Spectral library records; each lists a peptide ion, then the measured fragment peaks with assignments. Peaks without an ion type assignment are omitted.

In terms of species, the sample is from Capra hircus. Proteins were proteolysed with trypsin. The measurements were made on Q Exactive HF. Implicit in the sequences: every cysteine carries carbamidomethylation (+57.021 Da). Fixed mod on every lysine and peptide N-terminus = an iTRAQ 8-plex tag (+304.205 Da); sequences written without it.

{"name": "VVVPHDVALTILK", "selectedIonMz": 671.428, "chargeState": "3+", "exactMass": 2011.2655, "peaks": {"110.07": [16, "Imm-H"], "187.15": [3, "internal LT-28"], "207.12": [11, "internal PH-28"], "215.10": [2, "internal DV"], "215.14": [2, "internal LT"], "235.12": [25, "internal PH"], "253.09": [8, "internal HD"], "268.17": [3, "internal ALT-18"], "286.14": [2, "internal DVA"], "286.18": [3, "internal ALT"], "350.15": [45, "internal PHD"], "352.16": [2, "internal HDV"], "376.28": [5, "a1"], "404.28": [39, "b1"], "418.77": [16, "b5^2"], "449.21": [9, "internal VPHD"], "451.31": [26, "y1"], "475.35": [3, "a2"], "476.28": [100, "b6^2"], "503.35": [57, "b2"], "520.25": [8, "internal PHDVA"], "525.82": [38, "b7^2"], "561.33": [25, "b8^2"], "564.40": [21, "y2"], "574.42": [6, "a3"], "602.41": [80, "b3"], "617.88": [2, "b9^2"], "659.40": [9, "b10-18^2"], "677.48": [8, "y3"], "699.47": [4, "b4"], "891.62": [7, "y5"], "962.65": [4, "y6"], "1061.72": [3, "y7"], "1121.67": [2, "b8"], "1176.73": [2, "y8"]}}
How sure: very strong

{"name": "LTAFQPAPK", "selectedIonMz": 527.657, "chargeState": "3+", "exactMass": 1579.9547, "peaks": {"101.07": [36, "Imm-Q"], "274.69": [40, "y2^2"], "390.30": [10, "a1"], "418.29": [53, "b1"], "451.31": [46, "y1"], "491.34": [4, "a2"], "501.33": [47, "b2-18"], "519.34": [37, "b2"], "530.36": [4, "y2-18"], "548.37": [100, "y2"], "562.38": [13, "a3"], "572.37": [28, "b3-18"], "590.38": [96, "b3"], "619.40": [7, "y3"], "709.45": [12, "a4"], "716.46": [17, "y4"], "737.45": [28, "b4"], "837.51": [4, "a5"], "865.50": [23, "b5"]}}
How sure: very strong

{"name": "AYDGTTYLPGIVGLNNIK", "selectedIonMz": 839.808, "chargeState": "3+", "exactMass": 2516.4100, "peaks": {"127.09": [7, "internal PG-28"], "136.08": [100, "Imm-Y"], "143.12": [6, "internal GI-28"], "155.08": [64, "internal PG"], "157.10": [4, "internal VG"], "171.11": [3, "internal GI"], "228.14": [4, "internal LN"], "229.09": [9, "internal NN"], "268.17": [39, "internal LPG"], "367.24": [7, "internal PGIV"], "376.24": [35, "b1"], "399.20": [3, "internal GLNN"], "424.26": [6, "internal PGIVG"], "451.31": [61, "y1"], "511.32": [6, "a2"], "539.31": [15, "b2"], "564.40": [15, "y2"], "654.34": [39, "b3"], "661.41": [3, "y3-17"], "678.45": [12, "y3"], "711.36": [12, "b4"], "775.46": [4, "y4-17"], "792.49": [16, "y4"], "794.39": [12, "b5-18"], "812.41": [14, "b5"], "885.46": [6, "a6"], "895.44": [50, "b6-18"], "905.57": [5, "y5"], "913.45": [44, "b6"], "945.56": [4, "y6-17"], "962.59": [21, "y6"], "1048.52": [15, "a7"], "1058.51": [21, "b7-18"], "1061.66": [8, "y7"], "1076.52": [46, "b7"], "1161.60": [6, "a8"], "1189.60": [37, "b8"], "1328.83": [6, "y10"], "1343.68": [6, "b10"]}}
How sure: very strong

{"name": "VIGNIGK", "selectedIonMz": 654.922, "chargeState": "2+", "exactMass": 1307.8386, "peaks": {"376.28": [27, "a1"], "404.28": [100, "b1"], "451.32": [32, "y1"], "508.34": [35, "y2"], "517.36": [28, "b2"], "574.39": [11, "b3"], "688.43": [31, "b4"], "792.49": [16, "y5"], "905.58": [24, "y6"]}}
How sure: very strong

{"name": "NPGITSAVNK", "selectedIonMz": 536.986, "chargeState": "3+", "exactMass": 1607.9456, "peaks": {"127.09": [2, "internal PG-28"], "155.08": [7, "internal PG"], "214.12": [3, "internal VN"], "242.11": [16, "internal TSA-18"], "260.12": [2, "internal TSA"], "268.17": [2, "internal PGI"], "305.21": [9, "intact tag"], "391.26": [4, "a1"], "419.25": [100, "b1"], "451.32": [19, "y1"], "516.30": [2, "b2"], "545.33": [3, "a3"], "548.33": [7, "y2-17"], "556.31": [4, "b3-17"], "565.36": [33, "y2"], "573.33": [77, "b3"], "658.42": [6, "a4"], "664.42": [14, "y3"], "686.41": [14, "b4"], "735.46": [4, "y4"], "769.45": [4, "b5-18"], "822.49": [6, "y5"], "856.48": [8, "b6-18"], "874.48": [2, "b6"], "945.53": [2, "b7"]}}
How sure: very strong

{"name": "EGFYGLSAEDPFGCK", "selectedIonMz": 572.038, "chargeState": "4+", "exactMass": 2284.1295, "peaks": {"102.06": [7, "Imm-E"], "131.08": [15, "internal SA-28"], "133.04": [10, "Imm-C(cam)"], "136.08": [100, "Imm-Y"], "143.12": [10, "internal GL-28"], "159.08": [18, "internal SA"], "171.11": [5, "internal GL"], "173.09": [4, "internal AE-28"], "177.10": [3, "internal GF-28"], "185.09": [4, "internal DP-28"], "201.09": [6, "internal AE"], "205.10": [2, "internal GF"], "213.09": [4, "internal DP"], "217.13": [23, "internal PF-28"], "218.06": [2, "internal GC"], "221.09": [4, "internal YG"], "227.07": [5, "internal ED-18"], "240.13": [9, "internal GLS-18"], "245.08": [6, "internal ED"], "245.13": [8, "internal PF"], "258.15": [4, "internal GLS"], "270.11": [2, "internal SAE-18"], "288.12": [5, "internal SAE"], "305.21": [9, "intact tag"], "306.18": [5, "y2^2"], "316.11": [7, "internal AED"], "401.20": [2, "internal LSAE"], "406.26": [2, "a1"], "434.25": [25, "b1"], "451.31": [39, "y1"], "456.75": [11, "y5^2"], "491.27": [48, "b2"], "610.35": [34, "a3"], "620.33": [4, "b3-18"], "638.34": [52, "b3"], "668.37": [34, "y3"], "773.41": [6, "a4"], "801.40": [15, "b4"], "815.43": [9, "y4"], "858.43": [36, "b5"], "912.49": [10, "y5"], "943.52": [4, "a6"], "971.51": [7, "b6"], "1040.53": [4, "b7-18"], "1058.54": [2, "b7"]}}
How sure: very strong